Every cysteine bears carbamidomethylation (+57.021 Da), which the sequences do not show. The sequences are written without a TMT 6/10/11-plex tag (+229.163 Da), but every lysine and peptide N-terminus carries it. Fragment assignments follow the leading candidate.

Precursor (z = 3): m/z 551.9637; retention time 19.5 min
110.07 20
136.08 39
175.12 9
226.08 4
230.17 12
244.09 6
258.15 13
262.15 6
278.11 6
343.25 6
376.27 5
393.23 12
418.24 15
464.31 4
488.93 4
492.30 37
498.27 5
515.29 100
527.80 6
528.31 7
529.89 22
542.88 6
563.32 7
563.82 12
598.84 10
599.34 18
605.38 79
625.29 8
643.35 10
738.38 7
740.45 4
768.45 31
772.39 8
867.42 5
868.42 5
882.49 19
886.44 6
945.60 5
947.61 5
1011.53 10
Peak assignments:
mz,ion
136.08,imm(Y)
175.12,y1+
226.08,internal-NE-H2O
230.17,whole tag
244.09,internal-NE
258.15,y5++
262.15,y2+
278.11,internal-YN
393.23,b1+
418.24,y4+
464.31,a2+
492.30,b2+
498.27,y5-NH3+
515.29,y5+
605.38,b3+
643.35,y6+
740.45,a4+
768.45,b4+
772.39,y7+
868.42,y8-H2O+
882.49,b5+
886.44,y8+
1011.53,b6+
Sequence: YVLYNEQPGVSR (confidence 0.99)
Theoretical neutral mass: 1652.8725 Da
Share of listed intensity explained: 74%
Bonds covered: 10 of 11
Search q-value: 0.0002
Protein: alcohol dehydrogenase (NADP(+)) (CTHT_0000590, G0RYU3)
Residues: 355-366

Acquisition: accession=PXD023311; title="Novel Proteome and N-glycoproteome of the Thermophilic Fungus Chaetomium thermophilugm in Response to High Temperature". Source species: Thermochaetoides thermophila. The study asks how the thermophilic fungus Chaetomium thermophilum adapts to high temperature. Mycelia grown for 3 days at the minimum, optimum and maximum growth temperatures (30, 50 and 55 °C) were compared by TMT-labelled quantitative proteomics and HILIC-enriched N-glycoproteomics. Experimental condition: strain: CGMCC 3.17990; material: mycelium; medium: CCM medium; time: 3 days growth; temperature: 30, 50 and 55 °C mixed in one TMT set; fraction: 9. The digestion used trypsin. Spectra were recorded on Q Exactive Plus using HCD fragmentation.